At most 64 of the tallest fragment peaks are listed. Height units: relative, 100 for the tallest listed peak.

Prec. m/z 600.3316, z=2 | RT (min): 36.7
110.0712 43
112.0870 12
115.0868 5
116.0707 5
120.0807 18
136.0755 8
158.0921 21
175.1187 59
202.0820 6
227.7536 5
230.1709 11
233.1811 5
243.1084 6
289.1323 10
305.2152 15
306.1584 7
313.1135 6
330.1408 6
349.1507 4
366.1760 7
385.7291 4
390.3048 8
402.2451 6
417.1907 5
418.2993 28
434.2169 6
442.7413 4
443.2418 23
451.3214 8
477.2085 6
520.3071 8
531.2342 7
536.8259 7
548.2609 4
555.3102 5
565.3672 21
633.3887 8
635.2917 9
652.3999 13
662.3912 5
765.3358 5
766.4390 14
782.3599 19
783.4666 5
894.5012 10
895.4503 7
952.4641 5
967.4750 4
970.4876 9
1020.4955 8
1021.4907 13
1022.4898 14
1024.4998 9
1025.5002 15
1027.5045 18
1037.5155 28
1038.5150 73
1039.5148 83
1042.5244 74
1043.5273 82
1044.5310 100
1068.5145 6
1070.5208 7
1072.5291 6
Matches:
#1 (tmtpro)-LFSNQMR 99%
Mods: a TMTpro tag on the N-terminus | Precursor error: +2.8 ppm | Share of listed intensity explained: 29% | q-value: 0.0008
Explained peaks:
112.0870  imm(R-NH3)
120.0807  imm(F)
158.0921  y1-NH3
175.1187  y1
289.1323  y2-NH3
305.2152  whole tag
306.1584  y2
330.1408  int. SNQ
349.1507  int. FSN
390.3048  a1
417.1907  y3-NH3
418.2993  b1
434.2169  y3
477.2085  int. FSNQ
531.2342  y4-NH3
548.2609  y4
565.3672  b2
635.2917  y5
652.3999  b3
765.3358  y6-NH3
766.4390  b4
782.3599  y6
894.5012  b5

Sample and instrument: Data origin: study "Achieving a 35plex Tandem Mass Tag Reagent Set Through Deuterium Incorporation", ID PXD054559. In terms of species, the sample is from Homo sapiens. Peptides were produced with trypsin as the protease. The spectra were recorded with HCD fragmentation.